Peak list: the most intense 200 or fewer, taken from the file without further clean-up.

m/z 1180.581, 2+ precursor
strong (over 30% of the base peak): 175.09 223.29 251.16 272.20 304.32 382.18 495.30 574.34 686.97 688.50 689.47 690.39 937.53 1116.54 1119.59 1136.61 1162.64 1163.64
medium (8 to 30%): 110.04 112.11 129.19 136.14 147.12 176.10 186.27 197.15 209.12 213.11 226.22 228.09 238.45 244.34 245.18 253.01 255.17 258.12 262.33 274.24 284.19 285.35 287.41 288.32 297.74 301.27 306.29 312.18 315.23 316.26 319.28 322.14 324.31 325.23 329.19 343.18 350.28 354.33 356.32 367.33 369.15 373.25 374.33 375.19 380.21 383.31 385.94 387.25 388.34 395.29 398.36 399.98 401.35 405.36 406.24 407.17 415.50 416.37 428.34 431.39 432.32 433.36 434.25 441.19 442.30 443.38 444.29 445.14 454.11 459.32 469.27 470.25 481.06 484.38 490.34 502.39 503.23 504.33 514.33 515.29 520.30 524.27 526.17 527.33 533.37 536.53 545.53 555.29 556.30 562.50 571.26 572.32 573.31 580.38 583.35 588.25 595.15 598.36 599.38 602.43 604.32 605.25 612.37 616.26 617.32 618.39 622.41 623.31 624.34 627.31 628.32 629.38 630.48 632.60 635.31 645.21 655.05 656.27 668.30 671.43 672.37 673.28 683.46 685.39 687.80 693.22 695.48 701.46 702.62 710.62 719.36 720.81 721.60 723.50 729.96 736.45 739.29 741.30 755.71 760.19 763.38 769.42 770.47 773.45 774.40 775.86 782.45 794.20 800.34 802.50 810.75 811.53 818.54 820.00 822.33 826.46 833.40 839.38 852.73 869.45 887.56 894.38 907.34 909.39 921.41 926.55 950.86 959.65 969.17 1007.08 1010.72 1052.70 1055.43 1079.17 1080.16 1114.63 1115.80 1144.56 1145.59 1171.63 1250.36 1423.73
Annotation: y1 +K = 147.12; y4 +VEG = 432.32; y5 +R = 588.25; y7 +HN = 839.38; y8 +S = 926.55; y12 = 1423.73; b2 +HI = 251.16; b3 +A = 322.14; b4 +H = 459.32; b5 +D = 574.34; b7 +FT = 822.33; b8 +D = 937.53; b3-18 = 304.32; b4-18 = 441.19; b5-18 = 556.30; a2 = 223.29; precursor-18^2+ = 1171.63
Proposed sequence: HIAHDFTDPLTWSHNRVEGK
Posterior probability: 99%
Modifications: none
Formula: C105H154N32O31
Bond coverage: 11 of 19

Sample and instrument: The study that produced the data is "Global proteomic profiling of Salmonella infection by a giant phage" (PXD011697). The sample was prepared from Salmonella phage SPN3US. Conditions of this sample: material: cells; medium: M9CA medium with glucose. Digestion of the proteins employed trypsin. Run on Orbitrap Fusion Lumos. The fragment scans are low resolution (about ±0.5 m/z).